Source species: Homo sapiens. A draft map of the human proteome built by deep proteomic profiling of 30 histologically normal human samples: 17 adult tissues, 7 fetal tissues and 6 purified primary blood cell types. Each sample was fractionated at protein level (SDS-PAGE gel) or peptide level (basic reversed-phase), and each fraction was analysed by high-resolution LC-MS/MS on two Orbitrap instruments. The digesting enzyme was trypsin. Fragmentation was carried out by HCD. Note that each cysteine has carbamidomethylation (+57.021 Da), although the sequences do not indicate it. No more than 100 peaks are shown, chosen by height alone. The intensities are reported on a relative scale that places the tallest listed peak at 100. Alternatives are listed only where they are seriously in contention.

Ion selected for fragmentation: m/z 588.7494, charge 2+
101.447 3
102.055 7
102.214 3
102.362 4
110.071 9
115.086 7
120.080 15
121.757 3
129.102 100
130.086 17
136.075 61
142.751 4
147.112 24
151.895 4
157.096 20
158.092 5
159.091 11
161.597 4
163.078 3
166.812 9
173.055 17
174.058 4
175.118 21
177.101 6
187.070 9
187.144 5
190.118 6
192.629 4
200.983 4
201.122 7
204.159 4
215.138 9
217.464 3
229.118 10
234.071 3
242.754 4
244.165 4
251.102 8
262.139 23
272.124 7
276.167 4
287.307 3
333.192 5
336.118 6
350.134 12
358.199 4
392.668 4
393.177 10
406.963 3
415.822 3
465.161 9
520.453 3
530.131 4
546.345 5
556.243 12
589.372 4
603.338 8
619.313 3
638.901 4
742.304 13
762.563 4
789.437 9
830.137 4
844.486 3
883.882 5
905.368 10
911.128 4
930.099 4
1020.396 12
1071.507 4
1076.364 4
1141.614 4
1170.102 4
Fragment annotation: 147.11 -> y1, 262.14 -> y2, 393.18 -> y3, 556.24 -> y4, 742.30 -> y6, 905.37 -> y7, 1020.40 -> y8, 157.10 -> b1, 272.12 -> b2, 130.09 -> y1-NH3, 129.10 -> a1, 187.07 -> int GE, 336.12 -> int DYG, 350.13 -> int YGE, 465.16 -> int DYGE, 102.06 -> Imm-E, 136.08 -> Imm-Y
Top candidate: [Carbamyl]-IDYGEYMDK
Assignment confidence: 0.99
Modified residues: carbamylation on the N-terminus | Theoretical neutral mass: 1175.4805 Da | Intensity explained: 53% | Bond coverage: 7 of 8 | Species: Homo sapiens | Order not shown by the fragments: G4-E5